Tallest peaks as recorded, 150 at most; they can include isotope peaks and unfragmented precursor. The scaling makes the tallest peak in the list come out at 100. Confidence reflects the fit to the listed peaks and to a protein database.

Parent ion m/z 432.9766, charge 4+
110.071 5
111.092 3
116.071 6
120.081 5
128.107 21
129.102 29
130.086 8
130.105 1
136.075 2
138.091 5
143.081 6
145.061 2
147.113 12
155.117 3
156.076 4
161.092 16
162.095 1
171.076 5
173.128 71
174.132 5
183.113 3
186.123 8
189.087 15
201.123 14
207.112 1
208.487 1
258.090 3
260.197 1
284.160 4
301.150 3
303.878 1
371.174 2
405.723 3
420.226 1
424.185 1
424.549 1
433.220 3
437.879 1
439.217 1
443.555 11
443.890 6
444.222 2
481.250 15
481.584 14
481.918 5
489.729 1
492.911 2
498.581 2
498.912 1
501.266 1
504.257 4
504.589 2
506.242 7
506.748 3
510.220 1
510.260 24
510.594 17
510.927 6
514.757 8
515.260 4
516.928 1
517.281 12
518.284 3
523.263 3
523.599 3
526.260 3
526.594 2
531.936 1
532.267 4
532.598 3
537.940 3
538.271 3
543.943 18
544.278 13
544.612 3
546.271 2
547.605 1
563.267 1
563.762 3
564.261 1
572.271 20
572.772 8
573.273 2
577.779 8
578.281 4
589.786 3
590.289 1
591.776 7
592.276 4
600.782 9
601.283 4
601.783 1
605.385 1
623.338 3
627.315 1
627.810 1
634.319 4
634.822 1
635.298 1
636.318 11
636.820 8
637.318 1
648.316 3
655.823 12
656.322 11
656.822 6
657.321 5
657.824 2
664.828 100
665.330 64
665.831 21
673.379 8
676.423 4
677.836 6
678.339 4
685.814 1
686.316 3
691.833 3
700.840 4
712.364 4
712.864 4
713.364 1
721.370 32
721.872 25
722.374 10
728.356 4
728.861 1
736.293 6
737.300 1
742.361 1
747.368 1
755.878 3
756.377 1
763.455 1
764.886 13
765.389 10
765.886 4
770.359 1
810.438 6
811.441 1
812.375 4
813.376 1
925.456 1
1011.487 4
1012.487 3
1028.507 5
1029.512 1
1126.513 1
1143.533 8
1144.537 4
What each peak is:
y1	147.113
y2	260.197
y3	420.226
y4	517.281
y5	673.379
y6	810.438
y6^2	405.723
y7	1028.507
y7^2	514.757
y8	1143.533
y8^2	572.271
y9^2	636.318
y9^3	424.549
y10^2	664.828
y10^3	443.555
y11^2	721.370
y11^3	481.250
y12^2	764.886
y12^3	510.260
y13^3	543.943
b2	201.123
y1-H2O	129.102
y1-NH3	130.086
y7-NH3	1011.487
y7-NH3^2	506.242
y8-NH3	1126.513
y8-H2O^2	563.267
y8-NH3^2	563.762
y9-H2O^2	627.315
y10-H2O^2	655.823
y11-H2O^2	712.364
y12-H2O^2	755.878
b2-H2O	183.113
a2	173.128
int TS-CO	161.092
int TS-H2O	171.076
int GK	186.123
int TS	189.087
int PC[+57.0215]	258.090
int GKD	301.150
int PC[+57.0215]L	371.174
imm H	110.071
y1-H2O M+1	130.105
int TS-CO M+1	162.095
a2 M+1	174.132
y10^3 M+1	443.890
y10^3 M+2	444.222
y11^3 M+1	481.584
y11^3 M+2	481.918
y7-NH3^2 M+1	506.748
y12^3 M+1	510.594
y12^3 M+2	510.927
y7^2 M+1	515.260
y4 M+1	518.284
y13^3 M+1	544.278
y13^3 M+2	544.612
y8-NH3^2 M+1	564.261
y8^2 M+1	572.772
y8^2 M+2	573.273
y9^2 M+1	636.820
y9^2 M+2	637.318
y10-H2O^2 M+1	656.322
y10-H2O^2 M+2	656.822
y10-H2O^2 M+3	657.321
y10^2 M+1	665.330
y10^2 M+2	665.831
y11-H2O^2 M+1	712.864
y11-H2O^2 M+2	713.364
y11^2 M+1	721.872
y11^2 M+2	722.374
y12-H2O^2 M+1	756.377
y12^2 M+1	765.389
y12^2 M+2	765.886
y6 M+1	811.441
y7-NH3 M+1	1012.487
y7 M+1	1029.512
y8 M+1	1144.537
ID: VTSLGKDW[+31.9898]HRPC[+57.0215]LK
Confidence in the match: 90%
Close rivals: none
Formula: C75H121N23O22S
Calculated mass: 1727.8777 Da
Error: -0.2 ppm
Cleavages seen: 13 of 13
Organism: Homo sapiens
Residues the ladder does not order: none

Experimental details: The sample derives from Homo sapiens. Recorded for this sample: material: right atrium biopsy; clinical group: mitral valve regurgitation; fraction: 5. Proteins were subjected to digestion with trypsin. Fragmentation was carried out by HCD, with Q Exactive as the instrument.